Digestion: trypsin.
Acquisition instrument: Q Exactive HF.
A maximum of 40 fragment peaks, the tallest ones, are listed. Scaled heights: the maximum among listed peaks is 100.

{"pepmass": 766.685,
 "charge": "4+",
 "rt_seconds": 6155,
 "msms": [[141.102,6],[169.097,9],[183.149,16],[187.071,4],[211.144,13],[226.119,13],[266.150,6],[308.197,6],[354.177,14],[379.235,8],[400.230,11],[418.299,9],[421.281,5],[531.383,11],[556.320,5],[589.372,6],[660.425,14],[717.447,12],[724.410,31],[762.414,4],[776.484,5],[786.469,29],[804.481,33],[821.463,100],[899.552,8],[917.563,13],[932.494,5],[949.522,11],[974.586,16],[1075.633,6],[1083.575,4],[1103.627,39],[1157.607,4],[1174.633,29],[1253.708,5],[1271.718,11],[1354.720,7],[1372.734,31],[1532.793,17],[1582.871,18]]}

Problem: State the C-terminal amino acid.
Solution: Arginine [R].

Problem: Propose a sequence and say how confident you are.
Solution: [TMTpro]-LLEGSLGEPAPLPLPTPQQPPAGVPQR
Estimated probability: 99%

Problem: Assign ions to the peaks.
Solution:
mz,ion
141.10,int PA-CO
169.10,int PA
183.15,int PL-CO
187.07,int EG
211.14,int PL
226.12,int PQ
266.15,int PAP
308.20,int PLP
354.18,int PQQ
379.24,int PAPL
400.23,y3
418.30,b1
421.28,int PLPL
531.38,b2
556.32,y5
589.37,int PAPLPL
660.43,b3
717.45,b4
724.41,y7
776.48,a5
786.47,b5-H2O
804.48,b5
821.46,y8
899.55,b6-H2O
917.56,b6
932.49,y9-NH3
949.52,y9
974.59,b7
1075.63,a8
1103.63,b8
1157.61,y11-NH3
1174.63,y11
1253.71,b10-H2O
1271.72,b10
1354.72,y13-H2O
1372.73,y13
1582.87,y15